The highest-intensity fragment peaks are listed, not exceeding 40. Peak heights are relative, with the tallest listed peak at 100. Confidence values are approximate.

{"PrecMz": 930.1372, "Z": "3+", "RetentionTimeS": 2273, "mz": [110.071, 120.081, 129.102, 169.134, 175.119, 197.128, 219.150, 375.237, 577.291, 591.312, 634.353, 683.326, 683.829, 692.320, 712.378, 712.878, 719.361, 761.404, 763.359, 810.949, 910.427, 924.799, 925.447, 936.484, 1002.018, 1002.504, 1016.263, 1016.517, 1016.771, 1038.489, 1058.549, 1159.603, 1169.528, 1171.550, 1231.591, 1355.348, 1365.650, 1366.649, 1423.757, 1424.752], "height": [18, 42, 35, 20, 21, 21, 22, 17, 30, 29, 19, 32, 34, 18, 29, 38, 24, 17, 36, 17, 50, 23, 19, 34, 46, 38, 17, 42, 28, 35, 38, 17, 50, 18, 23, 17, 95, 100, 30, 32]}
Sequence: WRFTQKFTSLQPVMQFADSDSLR, confident
Formula: C126H190N34O36S
Precursor error: +3.4 ppm
Bond coverage: 11 of 22
From protein: oligopeptidase A (Amuc_2167, B2UPU6)
Taxon: Akkermansia muciniphila
Order not shown by the fragments: W1-T4, K6-Q11, P12-V13, S19-D20, S21-L22
What each peak is: F immonium (120.081), internal-PV-CO (169.134), y1+ (175.119), internal-PV (197.128), y3+ (375.237), y5+ (577.291), b4+ (591.312), y12++ (683.326), y12++ isotope (683.829), y6+ (692.320), b11++ (712.378), b11++ isotope (712.878), b5+ (719.361), y7+ (763.359), y8+ (910.427), y9+ (1038.489), y10+ (1169.528), y12+ (1365.650), y12+ isotope (1366.649), b11+ (1423.757), b11+ isotope (1424.752)

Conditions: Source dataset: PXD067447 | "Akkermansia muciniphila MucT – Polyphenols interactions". Origin (species): Akkermansia muciniphila ATCC BAA-835. Recorded for this sample: strain: MucT (ATCC BAA-835); material: cells; medium: basal medium; treatment: vehicle control; time: 21 h. Protease used: trypsin. Measured on Orbitrap Exploris 480 (HCD).